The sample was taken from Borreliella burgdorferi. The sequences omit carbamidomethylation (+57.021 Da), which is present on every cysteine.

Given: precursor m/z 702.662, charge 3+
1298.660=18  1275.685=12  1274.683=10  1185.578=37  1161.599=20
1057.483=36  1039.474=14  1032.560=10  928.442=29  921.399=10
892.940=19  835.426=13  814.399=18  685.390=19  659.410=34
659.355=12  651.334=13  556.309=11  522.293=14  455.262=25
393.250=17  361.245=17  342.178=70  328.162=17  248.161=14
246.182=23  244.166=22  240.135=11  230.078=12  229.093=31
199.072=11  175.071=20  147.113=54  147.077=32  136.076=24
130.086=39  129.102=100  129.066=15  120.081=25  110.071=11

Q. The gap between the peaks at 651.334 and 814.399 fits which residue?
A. Here the gap is 163.065, a match for tyrosine (Y) with its residue mass of 163.063.

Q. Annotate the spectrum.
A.
y1 +K: 147.113
y2 +V: 246.182
y3 +F: 393.250
y4 +E: 522.293
y5 +E: 651.334
y6 +Y: 814.399
y7 +N: 928.442
y8 +E: 1057.483
y9 +K: 1185.578
y10 +I: 1298.660
y13++ +NEK: 835.426
y14++ +D: 892.940
b2 +SS: 175.071
b8: 921.399
y1-H2O: 129.102
y1-NH3: 130.086
y8-H2O: 1039.474
a2: 147.077
int DN: 230.078
immonium F: 120.081
immonium Y: 136.076

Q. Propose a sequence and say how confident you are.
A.
1. SSM(ox)DNEKIKENYEEFVK 99%

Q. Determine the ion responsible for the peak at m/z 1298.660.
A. The identity of the m/z 1298.660 peak is y10: the last 10 residues (IKENYEEFVK), charge 1+.